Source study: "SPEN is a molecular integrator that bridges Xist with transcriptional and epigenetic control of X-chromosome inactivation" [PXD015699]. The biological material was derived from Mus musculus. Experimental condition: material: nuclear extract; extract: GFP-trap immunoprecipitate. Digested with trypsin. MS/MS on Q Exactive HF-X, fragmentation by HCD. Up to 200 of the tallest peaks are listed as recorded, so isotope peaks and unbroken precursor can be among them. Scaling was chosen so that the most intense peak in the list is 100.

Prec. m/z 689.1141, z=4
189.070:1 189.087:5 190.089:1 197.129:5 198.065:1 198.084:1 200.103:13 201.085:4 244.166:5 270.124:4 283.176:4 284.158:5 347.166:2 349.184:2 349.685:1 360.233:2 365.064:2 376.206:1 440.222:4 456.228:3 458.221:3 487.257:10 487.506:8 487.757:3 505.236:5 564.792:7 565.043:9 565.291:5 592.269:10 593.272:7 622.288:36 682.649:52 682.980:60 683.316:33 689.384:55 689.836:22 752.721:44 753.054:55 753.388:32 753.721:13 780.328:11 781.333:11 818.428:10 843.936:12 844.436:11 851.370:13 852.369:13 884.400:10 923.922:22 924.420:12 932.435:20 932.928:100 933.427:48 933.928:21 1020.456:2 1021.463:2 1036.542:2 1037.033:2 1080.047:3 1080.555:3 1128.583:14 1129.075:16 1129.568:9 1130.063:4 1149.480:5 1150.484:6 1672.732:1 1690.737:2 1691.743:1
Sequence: TSIPVPSEKQPNQPRPADKEHELR
Reliability: 60%
Alternatives: none of these [40%]
Precursor neutral mass: 2752.427 Da
Peak assignments:
189.087 b2+
190.089 b2+ isotope
284.158 b3-H2O+
752.721 y19+++
753.054 y19+++ isotope
753.388 y19+++ 2nd isotope
753.721 y19+++ 3rd isotope
843.936 y14++
844.436 y14++ isotope
1036.542 y17++
1080.047 y18++
1080.555 y18++ isotope
1128.583 y19++
1129.075 y19++ isotope
1129.568 y19++ 2nd isotope
1130.063 y19++ 3rd isotope